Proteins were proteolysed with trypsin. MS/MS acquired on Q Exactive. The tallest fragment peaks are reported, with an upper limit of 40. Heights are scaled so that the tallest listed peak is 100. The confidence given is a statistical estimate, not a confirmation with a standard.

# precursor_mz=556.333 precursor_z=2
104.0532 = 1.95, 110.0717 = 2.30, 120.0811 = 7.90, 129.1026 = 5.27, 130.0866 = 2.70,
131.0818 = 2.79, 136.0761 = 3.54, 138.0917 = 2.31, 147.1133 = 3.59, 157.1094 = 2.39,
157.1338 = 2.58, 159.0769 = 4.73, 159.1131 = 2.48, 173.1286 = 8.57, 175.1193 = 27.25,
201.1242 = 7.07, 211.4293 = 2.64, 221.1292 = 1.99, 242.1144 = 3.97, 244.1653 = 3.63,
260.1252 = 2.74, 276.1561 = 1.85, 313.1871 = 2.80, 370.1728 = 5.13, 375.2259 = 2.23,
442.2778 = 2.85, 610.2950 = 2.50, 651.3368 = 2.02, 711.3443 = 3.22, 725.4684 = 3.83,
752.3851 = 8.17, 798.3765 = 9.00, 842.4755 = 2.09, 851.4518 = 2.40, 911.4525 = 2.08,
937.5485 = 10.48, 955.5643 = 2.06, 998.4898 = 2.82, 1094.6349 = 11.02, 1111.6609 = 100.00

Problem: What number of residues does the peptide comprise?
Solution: The peptide has 9 residues.

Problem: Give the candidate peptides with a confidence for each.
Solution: RIQLTLPDR
Probability correct: 0.99

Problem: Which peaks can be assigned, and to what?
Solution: 157.1094 [y1-H2O], 175.1193 [y1], 370.1728 [y3-NH3], 725.4684 [b6], 842.4755 [y7], 937.5485 [b8], 955.5643 [y8], 1111.6609 [precursor]

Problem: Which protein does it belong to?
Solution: N-acetyl-alpha-D-glucosaminyl L-malate deacetylase 1 (bshB1, P42981), residues 69 to 77.

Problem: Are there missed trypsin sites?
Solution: 1 altogether: after R1.

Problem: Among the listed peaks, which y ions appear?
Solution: y1, y7 and y8.